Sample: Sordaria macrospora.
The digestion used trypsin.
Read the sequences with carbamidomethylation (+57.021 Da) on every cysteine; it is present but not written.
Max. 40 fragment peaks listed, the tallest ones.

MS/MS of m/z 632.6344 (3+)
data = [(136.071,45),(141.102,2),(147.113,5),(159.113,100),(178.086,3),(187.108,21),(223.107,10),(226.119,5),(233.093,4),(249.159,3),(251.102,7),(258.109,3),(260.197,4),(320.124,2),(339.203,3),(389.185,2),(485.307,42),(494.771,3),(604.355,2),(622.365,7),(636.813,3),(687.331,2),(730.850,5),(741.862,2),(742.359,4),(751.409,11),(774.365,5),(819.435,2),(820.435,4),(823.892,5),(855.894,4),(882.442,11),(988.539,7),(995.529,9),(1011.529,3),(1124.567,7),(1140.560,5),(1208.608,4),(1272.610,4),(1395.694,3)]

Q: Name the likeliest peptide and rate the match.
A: SVYSSTM[+15.9949]ELMEHPQIK
Match confidence: 95%

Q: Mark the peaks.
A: 147.11 [y1]; 159.11 [a2]; 187.11 [b2]; 223.11 [YS-CO internal]; 226.12 [PQ internal]; 233.09 [YS-H2O internal]; 251.10 [YS internal]; 260.20 [y2]; 339.20 [PQI internal]; 485.31 [y4]; 622.37 [y5]; 751.41 [y6]; 882.44 [y7]; 995.53 [y8]; 1124.57 [y9]; 1395.69 [y12-CH4SO]

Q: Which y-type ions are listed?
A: y1, y2, y4, y5, y6, y7, y8 and y9.

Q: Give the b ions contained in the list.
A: b2.

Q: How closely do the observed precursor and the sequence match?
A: The calculated m/z is 632.6341, so the error is +0.5 ppm.

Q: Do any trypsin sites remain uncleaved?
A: Zero missed sites.